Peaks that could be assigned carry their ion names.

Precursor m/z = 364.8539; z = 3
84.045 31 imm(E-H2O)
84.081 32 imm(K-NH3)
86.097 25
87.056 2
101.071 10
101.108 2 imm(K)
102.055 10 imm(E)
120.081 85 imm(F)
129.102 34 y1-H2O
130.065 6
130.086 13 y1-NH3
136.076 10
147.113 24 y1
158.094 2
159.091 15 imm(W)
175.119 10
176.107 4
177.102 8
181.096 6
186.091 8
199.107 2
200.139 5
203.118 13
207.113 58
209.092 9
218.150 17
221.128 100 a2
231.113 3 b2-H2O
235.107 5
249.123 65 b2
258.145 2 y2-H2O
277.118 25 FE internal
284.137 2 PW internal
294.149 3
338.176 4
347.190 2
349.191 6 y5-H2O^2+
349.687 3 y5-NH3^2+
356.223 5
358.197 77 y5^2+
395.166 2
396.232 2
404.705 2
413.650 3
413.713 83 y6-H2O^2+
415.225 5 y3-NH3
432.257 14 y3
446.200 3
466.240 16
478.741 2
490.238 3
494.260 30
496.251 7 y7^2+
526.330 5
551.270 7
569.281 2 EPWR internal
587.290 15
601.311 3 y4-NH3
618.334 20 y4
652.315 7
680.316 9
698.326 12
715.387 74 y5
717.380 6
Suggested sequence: TFEPWREK [high]
PTMs: none
Monoisotopic mass: 1091.5400 Da
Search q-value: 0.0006
Species: Nasonia vitripennis
Measured neutral mass: 1091.540 Da

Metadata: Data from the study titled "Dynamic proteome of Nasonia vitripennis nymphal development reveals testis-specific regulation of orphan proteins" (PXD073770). Derived from Nasonia vitripennis. Digestion was done with trypsin. What were the spectra measured on? Q Exactive HF.